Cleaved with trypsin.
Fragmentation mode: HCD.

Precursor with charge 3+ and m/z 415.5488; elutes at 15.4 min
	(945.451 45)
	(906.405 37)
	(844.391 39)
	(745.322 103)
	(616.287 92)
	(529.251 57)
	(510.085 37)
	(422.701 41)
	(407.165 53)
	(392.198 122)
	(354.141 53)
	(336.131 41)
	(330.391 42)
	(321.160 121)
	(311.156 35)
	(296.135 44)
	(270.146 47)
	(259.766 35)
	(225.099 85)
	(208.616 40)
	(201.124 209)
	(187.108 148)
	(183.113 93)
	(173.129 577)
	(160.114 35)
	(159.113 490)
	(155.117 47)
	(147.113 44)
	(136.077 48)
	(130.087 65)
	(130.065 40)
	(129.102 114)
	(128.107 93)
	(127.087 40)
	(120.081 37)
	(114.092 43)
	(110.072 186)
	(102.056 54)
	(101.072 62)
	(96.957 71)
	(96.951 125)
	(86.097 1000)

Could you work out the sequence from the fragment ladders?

The precursor ion at m/z 415.5488 carries charge 3+, so its neutral mass is 1243.625 Da.

y series, reading in from the C-terminus, initial value water plus a proton (19.018):
y1 147.113: +128.095 = K
y 321.160: +174.047 = maybe S + S
y 392.198: +71.038 = A
y 529.251: +137.053 = H
y 616.287: +87.036 = S
y 745.322: +129.035 = E
y 844.391: +99.069 = V
y 945.451: +101.060 = T
The whole peptide (MH+) lies 299.18 above the last y ion, matching a gap that may be L/I + W (this step gives no order)

Reading, N- to C-terminus: <gap 299.18>TVESHA<gap 174.047>K (unresolved stretches are given as masses).

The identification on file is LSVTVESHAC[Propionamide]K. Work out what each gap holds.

Gap 299.18 -> LSV (299.185)
Gap 174.047 -> C[Propionamide] (174.046)
Peptide mass: 1243.623 Da (calculated).

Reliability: probable
Explained peaks: 86.10 imm(L/I), 102.06 imm(E), 110.07 imm(H), 129.10 y1-H2O, 130.09 y1-NH3, 147.11 y1, 159.11 internal SV-CO, 173.13 a2, 183.11 b2-H2O, 187.11 internal SV, 201.12 b2, 225.10 internal SH, 296.14 internal SHA, 321.16 y2, 336.13 internal ESH-H2O, 354.14 internal ESH, 392.20 y3, 422.70 y7++, 529.25 y4, 616.29 y5, 745.32 y6, 844.39 y7, 945.45 y8